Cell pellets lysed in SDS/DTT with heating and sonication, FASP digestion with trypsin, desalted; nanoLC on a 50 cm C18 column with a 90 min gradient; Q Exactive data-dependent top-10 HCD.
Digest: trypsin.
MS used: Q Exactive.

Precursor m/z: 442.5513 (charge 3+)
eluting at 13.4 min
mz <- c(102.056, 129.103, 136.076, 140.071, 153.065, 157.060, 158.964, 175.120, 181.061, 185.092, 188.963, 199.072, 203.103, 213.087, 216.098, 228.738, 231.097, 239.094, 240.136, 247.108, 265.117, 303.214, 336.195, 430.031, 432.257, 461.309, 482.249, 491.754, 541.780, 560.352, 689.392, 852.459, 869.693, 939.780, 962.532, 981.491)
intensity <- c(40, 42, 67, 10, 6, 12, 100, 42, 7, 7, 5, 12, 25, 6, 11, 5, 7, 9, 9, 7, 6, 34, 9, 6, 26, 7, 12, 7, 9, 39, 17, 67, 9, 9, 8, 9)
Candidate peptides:
- NETEYEKEKR [very strong, 99%]
Modifications: none; Precursor error: +4.6 ppm; Matched intensity: 60%; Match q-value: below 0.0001; Source protein: Lysine--tRNA ligase (lysS, A0AAE6IV12)
Peak identities:
175.12	y1
303.21	y2
432.26	y3
560.35	y4
689.39	y5
852.46	y6
981.49	y7
541.78	y8^2
336.20	y5-18^2
482.25	y7-18^2
216.10	a2
203.10	internal-ET-28
213.09	internal-ET-18
231.10	internal-ET
102.06	Imm-E
136.08	Imm-Y